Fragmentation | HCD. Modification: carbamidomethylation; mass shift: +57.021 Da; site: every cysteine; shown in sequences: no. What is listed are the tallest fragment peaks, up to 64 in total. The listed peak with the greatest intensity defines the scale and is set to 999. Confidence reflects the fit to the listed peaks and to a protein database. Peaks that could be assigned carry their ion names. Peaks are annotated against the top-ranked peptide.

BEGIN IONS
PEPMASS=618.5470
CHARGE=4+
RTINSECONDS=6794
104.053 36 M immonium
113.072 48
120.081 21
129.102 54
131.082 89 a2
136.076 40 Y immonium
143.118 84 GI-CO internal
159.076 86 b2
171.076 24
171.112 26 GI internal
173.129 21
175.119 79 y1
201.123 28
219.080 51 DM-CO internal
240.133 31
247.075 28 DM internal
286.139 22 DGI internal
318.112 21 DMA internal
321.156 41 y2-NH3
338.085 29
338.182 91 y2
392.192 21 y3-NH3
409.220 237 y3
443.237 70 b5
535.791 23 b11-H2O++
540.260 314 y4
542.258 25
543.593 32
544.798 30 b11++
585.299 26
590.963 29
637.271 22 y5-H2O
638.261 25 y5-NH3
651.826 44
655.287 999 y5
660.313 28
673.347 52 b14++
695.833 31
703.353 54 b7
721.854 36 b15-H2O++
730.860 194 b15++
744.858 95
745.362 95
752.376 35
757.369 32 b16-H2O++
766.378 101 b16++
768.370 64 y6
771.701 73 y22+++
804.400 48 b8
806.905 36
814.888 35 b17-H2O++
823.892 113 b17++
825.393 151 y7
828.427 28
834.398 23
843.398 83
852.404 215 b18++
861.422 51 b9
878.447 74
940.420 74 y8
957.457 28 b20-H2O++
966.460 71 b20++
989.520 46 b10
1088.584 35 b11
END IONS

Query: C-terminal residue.
R = arginine.

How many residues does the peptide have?
Length: 24 residues.

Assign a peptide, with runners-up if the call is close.
1. GTGARPYTGKVGAEDADGIDMAYR | secure, 99%